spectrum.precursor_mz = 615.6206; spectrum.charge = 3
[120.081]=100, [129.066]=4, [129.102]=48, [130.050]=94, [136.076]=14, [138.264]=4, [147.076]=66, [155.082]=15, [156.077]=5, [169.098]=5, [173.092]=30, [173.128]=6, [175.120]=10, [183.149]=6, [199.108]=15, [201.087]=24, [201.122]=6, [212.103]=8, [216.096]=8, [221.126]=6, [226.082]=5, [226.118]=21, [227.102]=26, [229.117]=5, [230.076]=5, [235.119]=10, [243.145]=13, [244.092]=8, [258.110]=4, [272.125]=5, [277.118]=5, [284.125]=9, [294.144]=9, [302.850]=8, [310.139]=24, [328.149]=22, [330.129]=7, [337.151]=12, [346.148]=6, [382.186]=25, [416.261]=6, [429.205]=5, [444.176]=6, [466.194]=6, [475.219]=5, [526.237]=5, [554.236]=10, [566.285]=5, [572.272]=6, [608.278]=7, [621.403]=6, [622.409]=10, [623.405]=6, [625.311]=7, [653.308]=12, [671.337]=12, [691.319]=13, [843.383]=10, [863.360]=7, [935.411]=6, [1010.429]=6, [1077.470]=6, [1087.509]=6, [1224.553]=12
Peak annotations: Imm-F = 120.08 | y1-H2O = 129.07 | y1-NH3 = 130.05 | y1 = 147.08 | a2 = 173.09 | int(PE-CO) = 199.11 | b2 = 201.09 | int(EN-H2O) = 226.08 | int(PE) = 227.10 | int(HP) = 235.12 | int(NK) = 243.15 | int(EN) = 244.09 | int(VGD) = 272.13 | y2-NH3 = 277.12 | y2 = 294.14 | int(PET-H2O) = 310.14 | int(PET) = 328.15 | b3 = 330.13 | int(PFH) = 382.19 | b4 = 444.18 | int(PETF) = 475.22 | b5 = 572.27 | b6 = 671.34 | b8 = 843.38 | b10 = 1087.51 | b11 = 1224.55
Peptide matches:
1. AEENKVGDPFHPETFQ (confidence 99%)
Modified residues: none
Chemical formula: C82H117N21O28
Calculated mass: 1843.8377 Da
Mass error: +1.2 ppm
Share of listed intensity explained: 62%
Bonds covered: 10 of 15
Measured neutral mass: 1843.840 Da
Peptide ends: one end was not made by the enzyme

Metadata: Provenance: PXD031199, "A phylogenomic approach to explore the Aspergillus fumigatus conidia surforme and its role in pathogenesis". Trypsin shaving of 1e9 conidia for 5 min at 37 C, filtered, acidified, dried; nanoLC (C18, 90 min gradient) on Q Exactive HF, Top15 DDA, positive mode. Conditions of this sample: material: conidial surface peptides (trypsin shaving); medium: potato dextrose agar. Digestion: trypsin. Acquired on Q Exactive HF.